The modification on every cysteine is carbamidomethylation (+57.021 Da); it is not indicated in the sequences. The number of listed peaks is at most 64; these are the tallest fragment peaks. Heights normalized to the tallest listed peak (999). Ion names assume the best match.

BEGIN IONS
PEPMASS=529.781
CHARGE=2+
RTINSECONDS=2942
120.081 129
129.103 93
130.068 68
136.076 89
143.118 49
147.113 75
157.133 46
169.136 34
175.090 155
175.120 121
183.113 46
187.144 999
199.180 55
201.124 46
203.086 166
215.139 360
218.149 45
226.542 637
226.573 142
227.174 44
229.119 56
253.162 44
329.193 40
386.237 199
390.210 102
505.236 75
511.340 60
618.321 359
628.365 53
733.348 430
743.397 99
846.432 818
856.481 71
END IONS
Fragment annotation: 147.113 y1 +K, 218.149 y2 +A, 386.237 y4 +PA, 628.365 y6 +LE, 743.397 y7 +D, 856.481 y8 +L, 203.086 b2 +MA, 129.103 y1-H2O, 201.124 y2-NH3, 175.090 a2
Top hit: MALDLEPAAK
Certainty: firm
Other contenders: -
Formula: C46H79N11O15S
Monoisotopic mass: 1057.5478 Da
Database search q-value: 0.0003
Measured neutral mass: 1057.547 Da
Order taken from the database: M1-A2, L5-E6, P7-A8

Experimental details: The sample under study is from Fomitopsis pinicola. The protease used was trypsin. Acquired on Orbitrap Exploris 480.